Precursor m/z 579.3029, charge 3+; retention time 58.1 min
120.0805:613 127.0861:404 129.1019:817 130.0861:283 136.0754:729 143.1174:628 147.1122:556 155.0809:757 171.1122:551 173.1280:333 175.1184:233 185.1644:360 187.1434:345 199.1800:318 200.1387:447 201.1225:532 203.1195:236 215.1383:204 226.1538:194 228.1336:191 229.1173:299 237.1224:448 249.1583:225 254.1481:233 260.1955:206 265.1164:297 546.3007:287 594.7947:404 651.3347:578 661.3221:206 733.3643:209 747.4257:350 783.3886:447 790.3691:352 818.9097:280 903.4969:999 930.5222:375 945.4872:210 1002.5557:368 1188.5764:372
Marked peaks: 129.1019 [y1-H2O]; 136.0754 [imm Y]; 143.1174 [a2]; 651.3347 [y11 2+]; 147.1122 [y1]; 171.1122 [b2]; 783.3886 [y13 2+]; 594.7947 [y10 2+]; 1188.5764 [y10]; 790.3691 [y6]; 546.3007 [y4]; 130.0861 [y1-NH3]; 818.9097 [y14 2+]; 254.1481 [b3-H2O]; 661.3221 [y5]
Top candidate: VATYLGEVLEDQRDK (confident)
Formula: C75H122N20O27
Monoisotopic mass: 1734.8788 Da
Error: +4.6 ppm
Bond coverage: 8 of 14
Measured neutral mass: 1734.887 Da
Stretches of unproven order: T3-Y4, G6-L9, Q12-D14

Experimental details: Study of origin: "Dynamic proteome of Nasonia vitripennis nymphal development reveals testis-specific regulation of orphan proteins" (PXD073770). Sample origin: Nasonia vitripennis. The digesting enzyme was trypsin. Acquisition was done on Q Exactive HF.